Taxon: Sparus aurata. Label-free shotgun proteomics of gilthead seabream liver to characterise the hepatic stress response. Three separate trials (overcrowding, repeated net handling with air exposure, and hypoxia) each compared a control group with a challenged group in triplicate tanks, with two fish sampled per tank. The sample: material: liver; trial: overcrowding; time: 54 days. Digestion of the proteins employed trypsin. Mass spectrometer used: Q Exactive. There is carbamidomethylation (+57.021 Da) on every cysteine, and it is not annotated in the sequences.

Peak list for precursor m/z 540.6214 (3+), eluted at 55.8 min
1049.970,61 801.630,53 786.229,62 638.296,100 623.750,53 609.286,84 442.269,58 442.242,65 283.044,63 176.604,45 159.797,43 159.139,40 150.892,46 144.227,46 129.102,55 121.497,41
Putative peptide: KYSTGSLNSLGLHSR
Assignment confidence: possible
Fragment matches: y8²⁺ 442.242